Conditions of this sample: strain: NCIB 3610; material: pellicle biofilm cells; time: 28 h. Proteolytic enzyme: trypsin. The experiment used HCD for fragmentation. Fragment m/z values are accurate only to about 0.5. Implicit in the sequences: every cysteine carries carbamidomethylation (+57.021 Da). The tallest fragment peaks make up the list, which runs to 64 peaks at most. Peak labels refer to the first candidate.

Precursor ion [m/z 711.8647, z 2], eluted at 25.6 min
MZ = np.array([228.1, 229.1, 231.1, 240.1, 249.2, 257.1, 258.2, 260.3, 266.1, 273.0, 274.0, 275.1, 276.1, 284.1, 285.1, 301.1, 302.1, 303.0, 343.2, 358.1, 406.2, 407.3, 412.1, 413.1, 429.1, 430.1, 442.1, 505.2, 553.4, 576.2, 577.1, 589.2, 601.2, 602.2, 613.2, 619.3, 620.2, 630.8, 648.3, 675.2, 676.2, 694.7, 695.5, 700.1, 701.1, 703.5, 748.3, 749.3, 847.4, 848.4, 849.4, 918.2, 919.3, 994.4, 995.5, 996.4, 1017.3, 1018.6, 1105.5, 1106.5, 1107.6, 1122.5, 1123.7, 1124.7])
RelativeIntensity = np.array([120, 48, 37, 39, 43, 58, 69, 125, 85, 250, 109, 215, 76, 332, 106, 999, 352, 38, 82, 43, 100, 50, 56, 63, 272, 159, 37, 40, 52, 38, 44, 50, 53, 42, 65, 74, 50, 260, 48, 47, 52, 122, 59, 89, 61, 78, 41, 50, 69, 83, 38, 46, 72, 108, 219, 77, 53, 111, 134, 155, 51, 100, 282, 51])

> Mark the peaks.
y(2)-18 257.1, y(2)-17 258.2, a(2) 273.0, y(2) 275.1, b(2)-17 284.1, b(2) 301.1, y(3) 406.2, b(3)-17 412.1, b(3) 429.1, y(4) 505.2, b(4) 576.2, y(5) 619.3, b(5) 675.2, y(6) 748.3, y(7) 847.4, b(7) 918.2, y(8) 994.4, b(8) 1017.3, y(9)-17 1105.5, y(9) 1122.5

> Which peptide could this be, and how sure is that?
1. YHQFVENVMKK (confidence 0.99)

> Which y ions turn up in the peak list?
y2, y3, y4, y5, y6, y7, y8 and y9.

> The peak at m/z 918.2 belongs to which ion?
m/z 918.2, ion b(7), the first 7 residues (YHQFVEN), charge 1+.